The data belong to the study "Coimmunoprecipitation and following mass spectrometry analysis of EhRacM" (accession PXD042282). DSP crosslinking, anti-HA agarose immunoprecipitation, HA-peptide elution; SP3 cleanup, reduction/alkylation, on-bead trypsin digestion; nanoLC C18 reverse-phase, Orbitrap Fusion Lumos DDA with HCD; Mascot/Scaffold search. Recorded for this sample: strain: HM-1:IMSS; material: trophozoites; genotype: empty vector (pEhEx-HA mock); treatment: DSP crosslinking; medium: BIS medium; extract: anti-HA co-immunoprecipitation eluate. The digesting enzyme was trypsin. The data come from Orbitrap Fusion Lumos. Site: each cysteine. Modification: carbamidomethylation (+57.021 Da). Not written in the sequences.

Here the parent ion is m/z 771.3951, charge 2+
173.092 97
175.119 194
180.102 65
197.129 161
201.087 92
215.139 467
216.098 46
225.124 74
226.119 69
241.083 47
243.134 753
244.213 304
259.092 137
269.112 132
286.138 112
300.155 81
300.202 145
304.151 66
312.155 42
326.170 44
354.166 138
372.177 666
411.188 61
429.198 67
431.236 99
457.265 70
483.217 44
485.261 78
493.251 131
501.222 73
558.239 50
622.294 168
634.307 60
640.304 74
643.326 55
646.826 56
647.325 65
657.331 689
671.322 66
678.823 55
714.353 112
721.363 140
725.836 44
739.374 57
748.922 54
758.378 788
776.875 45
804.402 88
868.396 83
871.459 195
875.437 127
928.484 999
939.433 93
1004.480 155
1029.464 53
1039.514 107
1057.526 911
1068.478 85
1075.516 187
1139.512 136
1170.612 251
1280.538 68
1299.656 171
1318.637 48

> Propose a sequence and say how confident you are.
LEEIEGITPEQQR
P(correct): 0.99

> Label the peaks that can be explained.
175.119  y1
431.236  y3
657.331  y5
758.378  y6
871.459  y7
928.484  y8
1057.526  y9
1170.612  y10
1299.656  y11
243.134  b2
372.177  b3
485.261  b4
671.322  b6
640.304  y5-NH3
1039.514  y9-H2O
225.124  b2-H2O
354.166  b3-H2O
215.139  a2
457.265  a4
643.326  a6
241.083  internal-EE-H2O
259.092  internal-EE
300.155  internal-IEG
429.198  internal-EIEG
483.217  internal-PEQQ
501.222  internal-EEIE